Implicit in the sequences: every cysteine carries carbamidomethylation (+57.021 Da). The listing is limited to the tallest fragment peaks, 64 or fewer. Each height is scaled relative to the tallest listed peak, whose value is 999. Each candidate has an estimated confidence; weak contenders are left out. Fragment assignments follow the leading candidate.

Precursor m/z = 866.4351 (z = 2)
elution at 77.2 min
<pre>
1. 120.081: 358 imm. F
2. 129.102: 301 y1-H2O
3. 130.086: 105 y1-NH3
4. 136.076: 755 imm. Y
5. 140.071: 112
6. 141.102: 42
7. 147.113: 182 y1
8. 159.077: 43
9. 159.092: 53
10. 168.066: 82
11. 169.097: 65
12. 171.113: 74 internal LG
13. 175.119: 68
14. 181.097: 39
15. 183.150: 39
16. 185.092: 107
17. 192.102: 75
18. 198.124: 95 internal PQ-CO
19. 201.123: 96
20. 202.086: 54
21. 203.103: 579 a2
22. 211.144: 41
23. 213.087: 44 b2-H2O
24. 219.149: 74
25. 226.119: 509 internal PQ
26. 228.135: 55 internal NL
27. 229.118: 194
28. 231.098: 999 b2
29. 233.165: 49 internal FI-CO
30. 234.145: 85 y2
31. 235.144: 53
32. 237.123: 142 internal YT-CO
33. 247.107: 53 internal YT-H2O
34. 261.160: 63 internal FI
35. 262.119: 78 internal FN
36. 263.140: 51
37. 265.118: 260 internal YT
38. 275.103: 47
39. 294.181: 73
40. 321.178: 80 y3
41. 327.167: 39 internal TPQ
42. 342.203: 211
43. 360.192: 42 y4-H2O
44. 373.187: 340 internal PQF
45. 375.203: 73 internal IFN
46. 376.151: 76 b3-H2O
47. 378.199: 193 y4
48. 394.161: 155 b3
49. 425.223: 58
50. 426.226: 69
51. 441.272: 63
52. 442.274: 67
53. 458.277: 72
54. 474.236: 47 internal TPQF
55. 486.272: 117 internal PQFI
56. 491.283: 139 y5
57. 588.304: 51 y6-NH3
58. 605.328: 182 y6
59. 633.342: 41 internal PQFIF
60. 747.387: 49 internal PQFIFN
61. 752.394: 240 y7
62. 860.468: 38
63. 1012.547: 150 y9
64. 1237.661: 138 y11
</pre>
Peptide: TEYTPQFIFNLGSSK 99%
Mods: none; Chemical formula: C80H118N18O25; Precursor error: +2.4 ppm; Matched intensity: 78%; Cleavages seen: 11 of 14; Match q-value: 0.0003; Source protein: Trypsin domain/PDZ domain protein (TDE_1343, Q73N13); Protein positions: 222-236; Precursor neutral mass: 1730.856 Da; Residues the ladder does not order: T1-E2, P5-Q6, F7-I8

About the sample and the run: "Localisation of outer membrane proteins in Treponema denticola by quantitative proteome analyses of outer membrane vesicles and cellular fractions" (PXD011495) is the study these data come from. Sample species: Treponema denticola ATCC 35405. Conditions of this sample: strain: ATCC 35405. The protein sample was treated with trypsin for digestion. Instrument and fragmentation method: Q Exactive, HCD.